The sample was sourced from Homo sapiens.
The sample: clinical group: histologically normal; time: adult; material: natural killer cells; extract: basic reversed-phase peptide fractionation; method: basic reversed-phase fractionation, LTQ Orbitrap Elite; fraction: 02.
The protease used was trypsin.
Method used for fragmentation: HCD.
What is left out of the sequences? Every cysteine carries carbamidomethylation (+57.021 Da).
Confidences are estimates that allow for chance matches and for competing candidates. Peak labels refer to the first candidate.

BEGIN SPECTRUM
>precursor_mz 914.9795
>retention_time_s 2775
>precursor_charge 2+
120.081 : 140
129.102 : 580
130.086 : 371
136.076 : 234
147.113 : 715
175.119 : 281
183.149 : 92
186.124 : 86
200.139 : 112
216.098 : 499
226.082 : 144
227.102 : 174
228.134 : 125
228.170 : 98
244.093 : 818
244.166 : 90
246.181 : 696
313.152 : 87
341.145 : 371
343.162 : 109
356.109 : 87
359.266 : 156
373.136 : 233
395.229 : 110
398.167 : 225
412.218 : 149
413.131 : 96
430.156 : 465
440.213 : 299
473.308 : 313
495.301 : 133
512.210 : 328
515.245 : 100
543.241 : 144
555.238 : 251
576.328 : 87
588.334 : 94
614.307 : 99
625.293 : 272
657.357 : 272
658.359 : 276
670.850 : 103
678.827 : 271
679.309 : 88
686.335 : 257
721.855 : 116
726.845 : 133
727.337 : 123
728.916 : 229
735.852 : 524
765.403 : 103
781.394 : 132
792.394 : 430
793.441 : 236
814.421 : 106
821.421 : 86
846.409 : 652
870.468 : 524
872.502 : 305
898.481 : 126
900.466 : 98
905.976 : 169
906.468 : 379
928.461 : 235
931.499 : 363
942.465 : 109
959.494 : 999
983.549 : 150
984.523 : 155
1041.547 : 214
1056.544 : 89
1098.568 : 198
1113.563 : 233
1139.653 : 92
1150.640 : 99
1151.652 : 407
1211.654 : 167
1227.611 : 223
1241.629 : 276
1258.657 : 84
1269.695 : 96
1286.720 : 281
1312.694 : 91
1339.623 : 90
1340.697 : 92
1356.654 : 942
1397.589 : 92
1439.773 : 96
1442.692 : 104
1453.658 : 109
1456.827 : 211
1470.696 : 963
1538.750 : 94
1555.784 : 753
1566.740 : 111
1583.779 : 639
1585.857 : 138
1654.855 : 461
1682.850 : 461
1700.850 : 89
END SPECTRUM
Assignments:
147.113 y1 +K
246.181 y2 +V
359.266 y3 +L
473.308 y4 +N
588.334 y5 +D
870.468 y8 +PGQ
983.549 y9 +L
1139.653 y10 +R
1286.720 y11 +F
1456.827 y13 +GI
728.916 y13^2
1585.857 y14 +E
793.441 y14^2
244.093 b2 +NE
373.136 b3 +E
430.156 b4 +G
543.241 b5 +I
846.409 b7 +FR
959.494 b8 +L
1056.544 b9 +P
1113.563 b10 +G
1241.629 b11 +Q
1356.654 b12 +D
678.827 b12^2
1470.696 b13 +N
735.852 b13^2
1583.779 b14 +L
792.394 b14^2
1682.850 b15 +V
129.102 y1-H2O
130.086 y1-NH3
228.170 y2-H2O
1269.695 y11-NH3
226.082 b2-H2O
356.109 b3-NH3
413.131 b4-NH3
942.465 b8-NH3
1339.623 b12-NH3
1453.658 b13-NH3
726.845 b13-H2O^2
727.337 b13-NH3^2
1566.740 b14-NH3
216.098 a2
515.245 a5
931.499 a8
1442.692 a13
1555.784 a14
1654.855 a15
905.976 precursor-H2O^2
906.468 precursor-NH3^2
200.139 NL-CO internal
228.134 NL internal
343.162 DNL internal
398.167 PGQD internal
512.210 PGQDN internal
625.293 PGQDNL internal
120.081 immonium F
Rank 1: NEEGIFRLPGQDNLVK - near certain, 99%
Modifications: none; Elemental formula: C80H129N23O26; Explained intensity: 72%; Species: Homo sapiens; Observed mass: 1827.944 Da